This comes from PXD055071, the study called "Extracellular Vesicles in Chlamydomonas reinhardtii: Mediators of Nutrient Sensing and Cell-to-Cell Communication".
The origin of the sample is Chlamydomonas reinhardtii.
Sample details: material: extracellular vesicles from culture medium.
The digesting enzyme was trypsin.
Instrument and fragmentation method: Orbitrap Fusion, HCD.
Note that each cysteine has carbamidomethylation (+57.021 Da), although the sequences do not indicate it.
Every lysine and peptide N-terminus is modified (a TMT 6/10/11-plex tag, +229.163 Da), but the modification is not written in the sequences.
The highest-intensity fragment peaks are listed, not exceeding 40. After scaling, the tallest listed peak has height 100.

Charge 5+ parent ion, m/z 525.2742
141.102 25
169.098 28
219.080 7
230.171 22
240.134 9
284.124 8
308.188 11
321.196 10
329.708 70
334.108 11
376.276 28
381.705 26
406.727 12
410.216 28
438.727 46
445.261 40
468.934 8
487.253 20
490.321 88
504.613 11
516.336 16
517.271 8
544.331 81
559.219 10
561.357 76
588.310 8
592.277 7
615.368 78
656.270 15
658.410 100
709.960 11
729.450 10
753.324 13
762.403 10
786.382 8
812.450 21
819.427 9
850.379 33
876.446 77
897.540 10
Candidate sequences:
1) GSAVAM(+15.99)GGPPPPQAM(+15.99)DPAAPANK (confidence 0.99)
Modified residues: oxidation on M6 and oxidation on M15
Monoisotopic mass: 2621.3347 Da
Mass error: -0.0 ppm
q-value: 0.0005
Order not fixed by the main ion series: G1-A3, P9-D16, P17-A18
Peak identities: {"141.102": "int PA-28", "169.098": "int PA", "219.080": "int AM(+15.99)", "230.171": "whole tag", "240.134": "int PAA", "284.124": "int DPA", "321.196": "y4-17(2+)", "329.708": "y4(2+)", "334.108": "int AM(+15.99)D", "376.276": "y1", "445.261": "b3", "490.321": "y2", "516.336": "a4", "544.331": "b4", "559.219": "int PQAM(+15.99)D", "561.357": "y3", "615.368": "b5", "656.270": "int PPQAM(+15.99)D", "658.410": "y4", "729.450": "y5", "762.403": "b6", "812.450": "b8-64", "819.427": "b7", "876.446": "b8", "897.540": "y7"}